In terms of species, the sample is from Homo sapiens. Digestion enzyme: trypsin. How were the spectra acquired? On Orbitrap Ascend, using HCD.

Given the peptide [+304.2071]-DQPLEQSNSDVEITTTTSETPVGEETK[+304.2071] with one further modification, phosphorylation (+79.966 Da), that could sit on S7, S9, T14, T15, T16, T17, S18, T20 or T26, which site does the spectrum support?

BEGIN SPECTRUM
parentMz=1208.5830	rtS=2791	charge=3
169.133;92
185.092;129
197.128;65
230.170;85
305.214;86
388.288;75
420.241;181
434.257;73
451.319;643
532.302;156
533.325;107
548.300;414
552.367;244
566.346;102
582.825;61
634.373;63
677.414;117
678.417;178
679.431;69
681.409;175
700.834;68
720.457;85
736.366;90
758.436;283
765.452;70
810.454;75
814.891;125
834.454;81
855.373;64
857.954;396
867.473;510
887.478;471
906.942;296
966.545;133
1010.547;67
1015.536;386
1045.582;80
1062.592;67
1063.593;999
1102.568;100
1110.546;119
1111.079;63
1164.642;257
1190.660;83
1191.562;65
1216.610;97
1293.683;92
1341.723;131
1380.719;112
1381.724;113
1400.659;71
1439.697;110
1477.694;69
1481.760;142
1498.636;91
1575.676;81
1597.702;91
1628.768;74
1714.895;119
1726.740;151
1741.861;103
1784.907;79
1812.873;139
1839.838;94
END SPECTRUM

site: S9 | peptide: [+304.2071]-DQPLEQSNS[+79.9663]DVEITTTTSETPVGEETK[+304.2071]. S9 accounts for b7 at 1102.568 and b8 at 1216.610, which S7 cannot do. Evidence: b11 at 1597.702, b12 at 1726.740 and b13 at 1839.838. Fits S9. Does not fit T14. With the modification on S9 there is a fit to b11 at 1597.702, b12 at 1726.740 and b13 at 1839.838; with it on T15 there is not.

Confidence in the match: almost certain, 99%
Fragment assignments: 451.319: y1, 552.367: y2, 681.409: y3, 810.454: y4, 867.473: y5, 966.545: y6, 1063.593: y7, 532.302: y7++, 1164.642: y8, 582.825: y8++, 1293.683: y9, 1380.719: y10, 1481.760: y11, 1784.907: y14, 420.241: b1, 548.300: b2, 758.436: b4, 887.478: b5, 1015.536: b6, 1102.568: b7, 1216.610: b8, 1498.636: b10, 1597.702: b11, 1726.740: b12, 1839.838: b13, 1045.582: y7-H2O, 1400.659: b10-H3PO4, 1628.768: b12-H3PO4, 1741.861: b13-H3PO4, 169.133: PV-CO internal, 197.128: PV internal, 305.214: whole tag, 1381.724: y10 isotope